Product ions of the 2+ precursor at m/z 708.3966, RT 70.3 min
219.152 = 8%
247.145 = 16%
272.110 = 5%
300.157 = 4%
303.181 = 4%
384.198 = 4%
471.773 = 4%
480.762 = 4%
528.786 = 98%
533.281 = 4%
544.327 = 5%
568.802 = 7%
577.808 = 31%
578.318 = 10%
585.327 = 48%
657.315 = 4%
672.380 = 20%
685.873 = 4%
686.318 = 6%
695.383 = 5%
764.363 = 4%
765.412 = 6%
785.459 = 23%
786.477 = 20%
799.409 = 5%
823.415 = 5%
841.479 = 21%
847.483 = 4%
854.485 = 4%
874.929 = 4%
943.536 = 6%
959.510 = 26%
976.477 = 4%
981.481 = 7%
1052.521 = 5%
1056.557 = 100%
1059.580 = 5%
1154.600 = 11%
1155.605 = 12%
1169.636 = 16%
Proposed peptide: FVLPC[Propionamide]IQQIQR (prob. 99%)
Modifications: propionamide on C5
Chemical formula: C64H106N18O16S
Monoisotopic mass: 1414.7755 Da
Matched intensity: 63%
Cleavages seen: 7 of 10
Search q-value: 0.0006
Taxon: Homo sapiens
Cleavage: one end was not made by the enzyme
Annotated peaks: 303.181 y2, 544.327 y4, 672.380 y5, 785.459 y6, 959.510 y7, 1056.557 y8, 528.786 y8 2+, 1169.636 y9, 585.327 y9 2+, 247.145 b2, 219.152 a2

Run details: Sample source (organism): Homo sapiens. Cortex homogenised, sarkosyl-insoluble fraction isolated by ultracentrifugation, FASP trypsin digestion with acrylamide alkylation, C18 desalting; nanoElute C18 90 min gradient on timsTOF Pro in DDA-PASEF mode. Recorded for this sample: material: cerebral cortex; clinical group: chronic traumatic encephalopathy; extract: sarkosyl-insoluble fraction. Digestion enzyme: trypsin. MS used: timsTOF Pro.